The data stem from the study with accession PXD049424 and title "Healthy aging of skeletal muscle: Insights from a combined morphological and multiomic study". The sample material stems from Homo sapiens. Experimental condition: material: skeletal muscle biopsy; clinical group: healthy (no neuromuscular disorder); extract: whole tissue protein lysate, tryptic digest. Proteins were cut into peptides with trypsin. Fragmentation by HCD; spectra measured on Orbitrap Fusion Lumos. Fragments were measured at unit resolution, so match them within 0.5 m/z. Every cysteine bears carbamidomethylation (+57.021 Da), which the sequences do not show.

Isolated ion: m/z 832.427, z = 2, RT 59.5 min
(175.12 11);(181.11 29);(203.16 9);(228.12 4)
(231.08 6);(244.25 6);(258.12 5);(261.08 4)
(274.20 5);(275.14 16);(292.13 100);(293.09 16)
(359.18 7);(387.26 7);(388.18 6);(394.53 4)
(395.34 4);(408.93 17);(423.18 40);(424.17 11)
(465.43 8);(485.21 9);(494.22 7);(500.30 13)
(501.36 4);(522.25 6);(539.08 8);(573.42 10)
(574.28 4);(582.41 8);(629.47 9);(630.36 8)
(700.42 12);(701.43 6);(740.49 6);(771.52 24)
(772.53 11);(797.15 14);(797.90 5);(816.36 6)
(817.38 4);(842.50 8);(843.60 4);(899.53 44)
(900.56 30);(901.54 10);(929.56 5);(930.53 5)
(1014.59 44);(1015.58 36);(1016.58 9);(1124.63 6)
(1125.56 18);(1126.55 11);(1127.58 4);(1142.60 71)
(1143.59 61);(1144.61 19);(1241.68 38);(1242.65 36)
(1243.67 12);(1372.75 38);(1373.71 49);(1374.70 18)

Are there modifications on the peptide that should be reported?
No, there is none to report.

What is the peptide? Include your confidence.
YQMVQDGAAAELLVR
Probability: 0.99

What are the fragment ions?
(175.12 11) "y1";(181.11 29) "?";(203.16 9) "?";(228.12 4) "?"
(231.08 6) "?";(244.25 6) "?";(258.12 5) "?";(261.08 4) "?"
(274.20 5) "?";(275.14 16) "b2-17";(292.13 100) "b2";(293.09 16) "?"
(359.18 7) "?";(387.26 7) "y3";(388.18 6) "?";(394.53 4) "?"
(395.34 4) "?";(408.93 17) "?";(423.18 40) "b3";(424.17 11) "b3 13C"
(465.43 8) "?";(485.21 9) "?";(494.22 7) "a4";(500.30 13) "y4"
(501.36 4) "y4 13C";(522.25 6) "b4";(539.08 8) "?";(573.42 10) "?"
(574.28 4) "?";(582.41 8) "?";(629.47 9) "y5";(630.36 8) "?"
(700.42 12) "y6";(701.43 6) "y6 13C";(740.49 6) "?";(771.52 24) "y7"
(772.53 11) "y7 13C";(797.15 14) "?";(797.90 5) "?";(816.36 6) "?"
(817.38 4) "?";(842.50 8) "y8";(843.60 4) "y8 13C";(899.53 44) "y9"
(900.56 30) "y9 13C";(901.54 10) "?";(929.56 5) "?";(930.53 5) "?"
(1014.59 44) "y10";(1015.58 36) "?";(1016.58 9) "?";(1124.63 6) "y11-18"
(1125.56 18) "y11-17";(1126.55 11) "y11-17 13C";(1127.58 4) "?";(1142.60 71) "y11"
(1143.59 61) "y11 13C";(1144.61 19) "?";(1241.68 38) "y12";(1242.65 36) "y12 13C"
(1243.67 12) "?";(1372.75 38) "y13";(1373.71 49) "?";(1374.70 18) "?"

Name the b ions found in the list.
b2, b3 and b4.

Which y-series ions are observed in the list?
y1, y3, y4, y5, y6, y7, y8, y9, y10, y11, y12 and y13.